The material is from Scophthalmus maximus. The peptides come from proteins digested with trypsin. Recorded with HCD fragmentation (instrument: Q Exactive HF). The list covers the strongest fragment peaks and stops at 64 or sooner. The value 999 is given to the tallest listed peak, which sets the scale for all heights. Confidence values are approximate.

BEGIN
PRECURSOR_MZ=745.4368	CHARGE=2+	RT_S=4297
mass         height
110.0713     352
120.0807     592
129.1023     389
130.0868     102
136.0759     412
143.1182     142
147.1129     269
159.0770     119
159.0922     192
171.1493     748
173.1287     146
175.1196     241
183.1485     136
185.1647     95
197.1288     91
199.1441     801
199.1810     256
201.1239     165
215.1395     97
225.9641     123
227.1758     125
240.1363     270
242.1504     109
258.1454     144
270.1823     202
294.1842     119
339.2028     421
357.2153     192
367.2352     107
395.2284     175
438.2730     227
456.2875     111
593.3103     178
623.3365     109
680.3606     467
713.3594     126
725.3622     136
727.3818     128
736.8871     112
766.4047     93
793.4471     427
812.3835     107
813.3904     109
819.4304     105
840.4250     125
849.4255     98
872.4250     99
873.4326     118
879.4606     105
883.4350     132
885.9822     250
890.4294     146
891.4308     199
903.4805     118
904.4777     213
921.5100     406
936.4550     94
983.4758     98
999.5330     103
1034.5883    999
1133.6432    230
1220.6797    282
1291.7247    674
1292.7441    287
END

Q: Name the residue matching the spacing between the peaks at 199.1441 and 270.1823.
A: Delta = 71.0382; match: alanine (A) (residue mass 71.0371).

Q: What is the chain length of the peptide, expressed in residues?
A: The peptide is 14 residues long.

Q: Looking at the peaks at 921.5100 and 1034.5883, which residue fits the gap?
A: The gap amounts to 113.0783; the matching residue is leucine or isoleucine (L/I) at residue mass 113.0841.

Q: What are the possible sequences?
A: VVASVLQLGN(deam)LTFK, probability 95%

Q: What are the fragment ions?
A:
120.0807: F immonium
129.1023: y(1)-H2O+
130.0868: y(1)-NH3+
147.1129: y(1)+
159.0770: int AS
171.1493: a(2)+
197.1288: int LT-H2O
199.1441: b(2)+
215.1395: int LT
240.1363: int VAS-H2O
242.1504: int LQ
258.1454: int VAS
270.1823: b(3)+
294.1842: y(2)+
339.2028: b(4)-H2O+
357.2153: b(4)+
395.2284: y(3)+
438.2730: b(5)-H2O+
456.2875: b(5)+
623.3365: y(5)+
680.3606: y(6)+
793.4471: y(7)+
903.4805: y(8)-H2O+
904.4777: y(8)-NH3+
921.5100: y(8)+
1034.5883: y(9)+
1133.6432: y(10)+
1220.6797: y(11)+
1291.7247: y(12)+